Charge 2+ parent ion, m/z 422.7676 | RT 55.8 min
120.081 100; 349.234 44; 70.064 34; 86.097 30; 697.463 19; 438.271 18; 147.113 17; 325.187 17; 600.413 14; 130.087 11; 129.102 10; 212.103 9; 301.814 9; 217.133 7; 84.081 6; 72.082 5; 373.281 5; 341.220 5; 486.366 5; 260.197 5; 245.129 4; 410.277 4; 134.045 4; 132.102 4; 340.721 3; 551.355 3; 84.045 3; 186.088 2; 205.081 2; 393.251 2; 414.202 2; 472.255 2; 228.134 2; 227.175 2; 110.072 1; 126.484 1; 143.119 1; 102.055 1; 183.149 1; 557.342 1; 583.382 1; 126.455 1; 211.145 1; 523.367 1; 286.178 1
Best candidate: FPNLLIK
Confidence: 99%
Mods: none | Elemental formula: C42H69N9O9 | Error: -1.4 ppm | Intensity explained: 89% | Bonds covered: 6 of 6 | Species: Sordaria macrospora | Stretches of unproven order: none
Fragment matches:
imm. F: 120.081
y6(2+): 349.234
imm. P: 70.064
imm. L/I: 86.097
y6: 697.463
PNLL internal: 438.271
y1: 147.113
PNL internal: 325.187
y5: 600.413
y1-17: 130.087
y1-18: 129.102
PN internal: 212.103
a2: 217.133
imm. K-17: 84.081
y3: 373.281
NLL internal: 341.220
y4: 486.366
y2: 260.197
b2: 245.129
y6-17(2+): 340.721
PNLLI internal: 551.355
b4: 472.255
NL internal: 228.134
LL internal: 227.175
y5-17: 583.382

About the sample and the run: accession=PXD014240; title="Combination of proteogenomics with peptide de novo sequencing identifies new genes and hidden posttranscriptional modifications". Organism(s): Sordaria macrospora. Experimental condition: strain: R19027 (wild type); genotype: wild type; genome: PRJNA391581; material: mycelium; time: 7 days; medium: BMM liquid medium; method: trypsin digestion, pH 8. Peptides were produced with trypsin as the protease.